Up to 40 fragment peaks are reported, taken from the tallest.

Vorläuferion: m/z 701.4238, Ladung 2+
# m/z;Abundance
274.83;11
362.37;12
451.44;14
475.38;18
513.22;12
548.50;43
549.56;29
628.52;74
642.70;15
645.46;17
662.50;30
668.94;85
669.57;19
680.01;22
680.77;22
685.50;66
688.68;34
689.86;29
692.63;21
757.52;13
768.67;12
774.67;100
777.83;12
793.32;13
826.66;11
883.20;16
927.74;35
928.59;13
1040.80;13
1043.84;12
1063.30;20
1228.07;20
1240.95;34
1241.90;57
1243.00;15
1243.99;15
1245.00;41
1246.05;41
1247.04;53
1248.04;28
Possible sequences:
1) [TMTpro]-GLGLEPTALAR [confident]
Monoisotopic mass: 1400.8312 Da
Cleavages seen: 6 of 10
Organism: Homo sapiens
Neutral mass: 1400.833 Da
Assigned peaks:
b1: 362.37
b2: 475.38
y6: 628.52
b4: 645.46
parent-H2O++: 692.63
y7: 757.52
b5: 774.67
y9: 927.74
y9 isotope: 928.59
y10: 1040.80
b8: 1043.84
b10: 1228.07

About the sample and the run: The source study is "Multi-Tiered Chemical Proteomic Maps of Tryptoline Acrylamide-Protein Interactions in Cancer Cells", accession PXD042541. Sample from Homo sapiens. Recorded for this sample: strain: Ramos; material: cells. Digestion enzyme: trypsin. Precursor fragmentation: CID. Fragments were measured at unit resolution, so match them within 0.5 m/z.